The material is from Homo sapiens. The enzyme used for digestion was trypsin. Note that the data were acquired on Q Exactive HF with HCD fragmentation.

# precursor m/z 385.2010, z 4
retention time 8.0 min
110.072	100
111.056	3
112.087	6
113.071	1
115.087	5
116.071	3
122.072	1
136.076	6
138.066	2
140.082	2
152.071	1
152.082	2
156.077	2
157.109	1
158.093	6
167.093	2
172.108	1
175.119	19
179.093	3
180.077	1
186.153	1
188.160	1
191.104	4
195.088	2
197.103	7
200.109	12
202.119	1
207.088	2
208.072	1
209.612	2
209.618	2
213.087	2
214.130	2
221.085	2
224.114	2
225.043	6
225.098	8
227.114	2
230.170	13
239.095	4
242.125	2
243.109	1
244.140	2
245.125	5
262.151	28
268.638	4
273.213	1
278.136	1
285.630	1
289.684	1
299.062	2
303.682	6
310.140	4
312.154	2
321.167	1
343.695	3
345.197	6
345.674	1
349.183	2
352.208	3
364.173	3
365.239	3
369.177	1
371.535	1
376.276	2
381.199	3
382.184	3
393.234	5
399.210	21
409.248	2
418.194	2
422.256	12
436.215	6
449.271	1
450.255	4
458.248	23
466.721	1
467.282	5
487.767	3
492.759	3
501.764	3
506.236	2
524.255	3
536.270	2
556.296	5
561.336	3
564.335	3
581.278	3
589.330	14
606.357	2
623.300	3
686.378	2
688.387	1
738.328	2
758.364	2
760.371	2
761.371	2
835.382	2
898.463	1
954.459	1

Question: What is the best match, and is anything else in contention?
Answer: (tmt)-YGRPPDSHHSR (almost certain)

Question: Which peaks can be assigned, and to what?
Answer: {"110.072": "immonium H", "262.151": "y2+", "458.248": "b6++", "399.210": "y3+", "175.119": "y1+", "589.330": "b3-NH3+", "230.170": "cleaved tag", "422.256": "a2+", "200.109": "y3++", "225.098": "internal-SH", "197.103": "internal-SH-CO", "136.076": "immonium Y", "158.093": "y1-NH3+", "112.087": "immonium R-NH3", "303.682": "b3++", "393.234": "b1+", "245.125": "y2-NH3+", "191.104": "y3-H2O++", "450.255": "b2+", "268.638": "y4++", "310.140": "internal-PPD", "343.695": "b4-NH3++", "501.764": "b7++", "381.199": "y3-H2O+", "492.759": "b7-H2O++", "623.300": "y5+", "352.208": "b4++", "382.184": "y3-NH3+", "365.239": "a1+", "312.154": "y5++", "244.140": "y2-H2O+", "686.378": "b4-NH3+", "738.328": "y6+", "207.088": "internal-SH-H2O", "418.194": "y7++", "606.357": "b3+", "213.087": "internal-PD", "835.382": "y7+", "536.270": "y4+", "214.130": "internal-GR", "157.109": "y1-H2O+", "898.463": "b6-NH3+", "466.721": "y8++"}

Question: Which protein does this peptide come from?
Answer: Serine/arginine-rich splicing factor 2 (SRSF2, Q01130), residues 92 to 102.

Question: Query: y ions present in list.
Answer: y1, y2, y3, y4, y5, y6, y7 and y8.